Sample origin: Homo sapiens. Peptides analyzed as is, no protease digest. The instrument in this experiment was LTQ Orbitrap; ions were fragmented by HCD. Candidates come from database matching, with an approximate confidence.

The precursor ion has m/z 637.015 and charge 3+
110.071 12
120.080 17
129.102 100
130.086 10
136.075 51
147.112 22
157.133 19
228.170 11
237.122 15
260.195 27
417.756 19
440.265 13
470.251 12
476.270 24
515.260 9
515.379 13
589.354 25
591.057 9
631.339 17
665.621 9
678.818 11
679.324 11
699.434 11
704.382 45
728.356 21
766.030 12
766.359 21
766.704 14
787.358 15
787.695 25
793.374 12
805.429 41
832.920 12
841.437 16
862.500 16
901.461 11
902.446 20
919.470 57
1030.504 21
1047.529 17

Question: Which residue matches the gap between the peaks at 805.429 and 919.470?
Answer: Gap of 114.041 observed, consistent with residue mass 114.043 for asparagine (N).

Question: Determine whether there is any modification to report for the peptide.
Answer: None to report.

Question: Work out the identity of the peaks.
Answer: y1+ +K 147.112 | y2+ +I 260.195 | y4+ +SE 476.270 | y5+ +L 589.354 | y6+ +D 704.382 | y7+ +T 805.429 | y8+ +N 919.470 | y9+ +Q 1047.529 | y14++ 841.437 | b2+ +VK 228.170 | b6+ 699.434 | b7+ +Y 862.500 | y1-H2O+ 129.102 | y1-NH3+ 130.086 | y8-H2O+ 901.461 | y8-NH3+ 902.446 | y9-NH3+ 1030.504 | y9-H2O++ 515.260 | y14-NH3++ 832.920 | parent-NH3+++ 631.339 | Imm-Y 136.075

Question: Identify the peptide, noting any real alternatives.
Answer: VKKELTYQNTDLSEIK
Confidence: 0.99

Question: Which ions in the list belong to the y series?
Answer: y1, y2, y4, y5, y6, y7, y8, y9 and y14.

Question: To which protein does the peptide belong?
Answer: Leucine-rich repeat flightless-interacting protein 1 (LRRFIP1, Q32MZ4), residues 591 to 606.